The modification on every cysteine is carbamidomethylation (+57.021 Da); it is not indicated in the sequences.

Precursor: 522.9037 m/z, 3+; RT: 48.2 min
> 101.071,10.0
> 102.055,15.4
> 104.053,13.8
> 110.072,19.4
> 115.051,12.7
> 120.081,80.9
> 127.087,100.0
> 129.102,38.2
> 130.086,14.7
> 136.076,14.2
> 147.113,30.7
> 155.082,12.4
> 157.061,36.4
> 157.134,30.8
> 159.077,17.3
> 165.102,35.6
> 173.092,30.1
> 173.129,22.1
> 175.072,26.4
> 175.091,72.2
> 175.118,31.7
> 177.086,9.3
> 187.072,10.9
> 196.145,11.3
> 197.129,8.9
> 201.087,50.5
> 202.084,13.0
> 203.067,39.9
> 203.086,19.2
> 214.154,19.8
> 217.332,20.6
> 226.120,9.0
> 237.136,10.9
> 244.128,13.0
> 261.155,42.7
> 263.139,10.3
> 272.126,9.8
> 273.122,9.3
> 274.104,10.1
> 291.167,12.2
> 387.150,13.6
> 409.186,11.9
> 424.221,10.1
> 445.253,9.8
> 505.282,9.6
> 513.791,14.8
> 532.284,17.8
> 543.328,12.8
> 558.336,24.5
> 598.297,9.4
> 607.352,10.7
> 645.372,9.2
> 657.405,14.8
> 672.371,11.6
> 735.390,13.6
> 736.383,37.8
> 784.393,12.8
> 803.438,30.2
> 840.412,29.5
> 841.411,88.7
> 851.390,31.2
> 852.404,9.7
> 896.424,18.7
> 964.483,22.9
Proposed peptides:
1. SDAEAEIDMENSKK: highly likely
Molecular formula: C62H103N17O28S | Theoretical neutral mass: 1565.6879 Da | Matched intensity: 17% | Protein match: Talin-2 (TLN2, Q9Y4G6) | Protein positions: 845-858 | Species: Homo sapiens | Precursor neutral mass: 1565.689 Da | Order taken from the database: S1-D2, E4-E6, D8-K13
Peak assignments: 102.055: imm. E | 104.053: imm. M | 129.102: y(1)-18 | 130.086: y(1)-17 | 147.113: y(1) | 175.072: a(2) | 203.067: b(2) | 274.104: b(3) | 851.390: y(7) | 964.483: y(8)

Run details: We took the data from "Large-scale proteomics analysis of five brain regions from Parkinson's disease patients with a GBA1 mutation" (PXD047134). The sample was prepared from Homo sapiens. Conditions of this sample: material: brain tissue; clinical group: control. The sample was digested using trypsin. Mass spectrometer Q Exactive HF, fragmentation HCD.